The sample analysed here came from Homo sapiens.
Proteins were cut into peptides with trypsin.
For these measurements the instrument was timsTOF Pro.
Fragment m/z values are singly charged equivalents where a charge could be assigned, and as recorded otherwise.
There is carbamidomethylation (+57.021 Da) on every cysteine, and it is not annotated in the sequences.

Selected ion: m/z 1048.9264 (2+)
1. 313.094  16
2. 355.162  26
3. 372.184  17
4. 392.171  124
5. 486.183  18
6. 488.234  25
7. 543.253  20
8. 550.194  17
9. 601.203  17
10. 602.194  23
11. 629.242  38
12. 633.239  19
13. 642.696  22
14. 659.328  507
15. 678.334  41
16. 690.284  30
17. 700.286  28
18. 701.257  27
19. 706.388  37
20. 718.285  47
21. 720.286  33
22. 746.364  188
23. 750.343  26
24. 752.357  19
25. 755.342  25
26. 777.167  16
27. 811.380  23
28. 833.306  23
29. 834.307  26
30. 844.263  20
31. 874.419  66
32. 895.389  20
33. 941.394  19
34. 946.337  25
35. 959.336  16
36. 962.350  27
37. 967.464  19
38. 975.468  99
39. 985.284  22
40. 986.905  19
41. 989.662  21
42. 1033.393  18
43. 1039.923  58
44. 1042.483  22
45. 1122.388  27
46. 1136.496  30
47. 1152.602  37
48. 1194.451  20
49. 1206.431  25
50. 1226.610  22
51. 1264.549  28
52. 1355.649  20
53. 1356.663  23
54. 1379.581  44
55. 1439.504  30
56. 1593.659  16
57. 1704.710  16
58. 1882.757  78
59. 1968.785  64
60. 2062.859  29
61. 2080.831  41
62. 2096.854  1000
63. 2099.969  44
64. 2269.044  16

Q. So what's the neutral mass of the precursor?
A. The calculation (m/z − 1.00728) × 2 returns 2095.838 Da.

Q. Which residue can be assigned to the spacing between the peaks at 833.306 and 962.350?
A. The two peaks differ by 129.044; this matches glutamate (E), residue mass 129.043.

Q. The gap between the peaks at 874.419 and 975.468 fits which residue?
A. The peaks are 101.049 apart, matching threonine (T) with residue mass 101.048.

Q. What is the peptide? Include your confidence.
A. GASCQDVDECTQSPGLCGR
Match probability: 99%

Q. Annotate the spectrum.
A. y3 392.17, y6 659.33, y7 746.36, y8 874.42, y9 975.47, y9 2+ 488.23, y11 1264.55, y12 1379.58, y12 2+ 690.28, y14 1593.66, y16 2+ 941.39, y17 1968.79, b7 718.29, b8 833.31, b9 962.35, b10 1122.39, y15-NH3 1704.71, b5-H2O 486.18, b6-H2O 601.20, b6-NH3 602.19, b7-NH3 701.26, prec-H2O 2+ 1039.92, prec 2096.85

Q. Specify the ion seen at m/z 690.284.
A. m/z 690.284: y12 2+, the last 12 residues (DECTQSPGLCGR), charge 2+.

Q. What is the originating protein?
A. Latent-transforming growth factor beta-binding protein 4 (LTBP4, Q8N2S1), residues 666 to 684.